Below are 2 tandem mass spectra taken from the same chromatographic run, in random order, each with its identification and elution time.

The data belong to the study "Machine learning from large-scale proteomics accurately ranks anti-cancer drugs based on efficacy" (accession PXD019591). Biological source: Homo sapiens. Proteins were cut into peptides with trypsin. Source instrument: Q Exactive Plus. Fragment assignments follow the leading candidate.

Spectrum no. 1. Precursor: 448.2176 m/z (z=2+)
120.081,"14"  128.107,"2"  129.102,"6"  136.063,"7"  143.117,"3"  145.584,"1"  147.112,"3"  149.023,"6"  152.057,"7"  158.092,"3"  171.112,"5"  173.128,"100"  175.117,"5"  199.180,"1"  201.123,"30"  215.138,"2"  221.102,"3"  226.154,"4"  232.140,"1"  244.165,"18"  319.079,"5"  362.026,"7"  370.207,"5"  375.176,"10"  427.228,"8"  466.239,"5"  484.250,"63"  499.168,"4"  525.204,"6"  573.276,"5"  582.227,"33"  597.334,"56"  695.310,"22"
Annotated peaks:
* 129.10 = y1-H2O
* 143.12 = internal LG-CO
* 147.11 = y1
* 171.11 = internal LG
* 173.13 = a2
* 201.12 = b2
* 226.15 = y2-H2O
* 244.17 = y2
* 370.21 = y4-H3PO4
* 427.23 = y5-H3PO4
* 484.25 = y6-H3PO4
* 525.20 = y5
* 582.23 = y6
* 597.33 = y7-H3PO4
* 695.31 = y7
Proposed peptide: SLLGGGS(+79.97)PK (99%)
tR = 39.3 min

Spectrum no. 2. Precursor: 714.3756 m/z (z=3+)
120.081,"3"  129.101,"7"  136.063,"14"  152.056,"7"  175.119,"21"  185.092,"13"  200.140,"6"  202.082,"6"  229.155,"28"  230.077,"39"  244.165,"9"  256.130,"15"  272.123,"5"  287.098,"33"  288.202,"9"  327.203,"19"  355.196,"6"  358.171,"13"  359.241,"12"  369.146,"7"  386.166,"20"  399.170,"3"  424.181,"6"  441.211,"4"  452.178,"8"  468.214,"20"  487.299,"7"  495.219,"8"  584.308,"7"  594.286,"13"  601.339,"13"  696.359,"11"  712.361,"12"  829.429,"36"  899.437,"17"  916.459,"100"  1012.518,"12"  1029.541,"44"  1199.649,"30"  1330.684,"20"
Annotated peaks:
* 175.12 = y1
* 202.08 = a2
* 230.08 = b2
* 272.12 = internal DGV
* 287.10 = b3
* 288.20 = y2
* 327.20 = internal VVQ
* 358.17 = a4
* 359.24 = y3
* 386.17 = b4
* 468.21 = b5-NH3
* 487.30 = y4
* 584.31 = b6
* 601.34 = y5
* 712.36 = b7
* 829.43 = y7
* 899.44 = y8-NH3
* 916.46 = y8
* 1012.52 = y9-NH3
* 1029.54 = y9
* 1199.65 = y11
* 1330.68 = y12
Proposed peptide: NDGVVVQVMGLLSNNNQALR (99%)
tR = 68.9 min